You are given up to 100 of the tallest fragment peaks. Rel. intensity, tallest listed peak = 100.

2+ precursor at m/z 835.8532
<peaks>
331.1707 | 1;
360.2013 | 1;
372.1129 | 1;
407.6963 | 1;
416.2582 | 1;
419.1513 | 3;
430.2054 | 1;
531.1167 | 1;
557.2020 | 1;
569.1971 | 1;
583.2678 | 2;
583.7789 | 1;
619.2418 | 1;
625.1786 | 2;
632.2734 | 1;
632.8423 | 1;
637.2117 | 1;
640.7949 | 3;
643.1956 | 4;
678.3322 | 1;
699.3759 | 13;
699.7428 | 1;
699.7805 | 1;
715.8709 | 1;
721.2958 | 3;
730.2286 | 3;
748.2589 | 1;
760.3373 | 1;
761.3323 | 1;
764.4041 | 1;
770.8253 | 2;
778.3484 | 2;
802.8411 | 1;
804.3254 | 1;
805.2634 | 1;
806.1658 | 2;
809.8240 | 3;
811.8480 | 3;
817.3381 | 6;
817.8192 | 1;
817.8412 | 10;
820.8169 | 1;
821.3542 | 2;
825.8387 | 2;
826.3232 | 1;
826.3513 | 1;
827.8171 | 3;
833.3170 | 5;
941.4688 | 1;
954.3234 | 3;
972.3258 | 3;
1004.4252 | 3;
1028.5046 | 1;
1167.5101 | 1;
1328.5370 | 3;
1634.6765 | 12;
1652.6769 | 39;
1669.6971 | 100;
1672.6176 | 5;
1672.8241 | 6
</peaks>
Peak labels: no ion series assigned
Proposed peptide: none found
Neutral mass: 1669.692 Da

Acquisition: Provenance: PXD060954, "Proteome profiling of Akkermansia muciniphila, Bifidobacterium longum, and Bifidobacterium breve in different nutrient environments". The sample comes from Akkermansia muciniphila ATCC BAA-835. Sample details: strain: ATCC BAA-835; treatment: monoculture; medium: BHI base medium; material: cell pellet; time: 24 h. The digest was prepared with trypsin. Instrument | timsTOF Pro.